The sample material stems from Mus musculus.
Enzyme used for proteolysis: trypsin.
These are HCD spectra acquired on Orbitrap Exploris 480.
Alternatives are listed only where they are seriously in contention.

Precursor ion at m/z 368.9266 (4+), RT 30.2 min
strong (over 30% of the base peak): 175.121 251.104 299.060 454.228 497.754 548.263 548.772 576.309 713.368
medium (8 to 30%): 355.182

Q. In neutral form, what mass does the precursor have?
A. It is 1471.677 Da, since (m/z − 1.00728) × 4 gives that value.

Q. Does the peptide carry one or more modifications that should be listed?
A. None to report.

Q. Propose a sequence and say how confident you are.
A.
  VDYTSGHHSISNR, confident, 99%

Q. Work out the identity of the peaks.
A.
175.121: y1+
454.228: y8++
497.754: y9++
548.263: y10++
576.309: y5+
713.368: y6+

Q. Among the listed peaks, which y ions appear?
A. y1, y5, y6, y8, y9 and y10.

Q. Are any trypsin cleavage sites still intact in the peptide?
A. It has none.

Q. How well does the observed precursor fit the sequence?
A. The m/z should be 368.9274 in theory, so the error is -2.1 ppm.

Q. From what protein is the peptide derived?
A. Arylsulfatase K (Arsk, Q9D2L1), residues 129 to 141.